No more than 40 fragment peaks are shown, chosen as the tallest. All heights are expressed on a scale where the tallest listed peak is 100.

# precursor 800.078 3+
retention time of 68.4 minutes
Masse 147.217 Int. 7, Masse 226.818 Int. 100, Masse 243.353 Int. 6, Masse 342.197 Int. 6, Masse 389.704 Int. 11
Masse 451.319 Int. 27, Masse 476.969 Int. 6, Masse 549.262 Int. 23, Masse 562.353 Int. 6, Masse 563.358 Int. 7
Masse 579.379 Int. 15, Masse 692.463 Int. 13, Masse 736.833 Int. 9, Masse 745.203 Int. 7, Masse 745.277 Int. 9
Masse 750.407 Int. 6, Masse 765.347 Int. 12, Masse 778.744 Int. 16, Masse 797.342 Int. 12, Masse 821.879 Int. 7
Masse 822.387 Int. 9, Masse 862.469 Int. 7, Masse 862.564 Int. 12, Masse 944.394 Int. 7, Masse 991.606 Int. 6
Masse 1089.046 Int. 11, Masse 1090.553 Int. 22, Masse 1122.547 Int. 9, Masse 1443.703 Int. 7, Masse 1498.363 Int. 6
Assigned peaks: 451.319 y1+ +K(tmtpro), 579.379 y2+ +Q, 692.463 y3+ +L, 862.564 y5+ +GL, 991.606 y6+ +E, 389.704 b4++, 549.262 b7++ +FGD, 797.342 b11++, 562.353 y2-NH3+, 778.744 parent-CH4SO+++
Assignment: (tmtpro)-SRDDFGDM(ox)YEGLLQK(tmtpro)
Probability correct: 99%
PTMs: a TMTpro tag on the N-terminus, oxidation on M8 and a TMTpro tag on K15 | Chemical formula: C92[13C]14H166N22[15N]4O34S | Calculated mass: 2397.2132 Da | Intensity explained: 35% | Backbone bonds with an ion: 8 of 14 | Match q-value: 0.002 | Observed mass: 2397.212 Da

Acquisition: Proteolytic enzyme: trypsin. The experiment used Orbitrap Fusion Lumos as its mass spectrometer.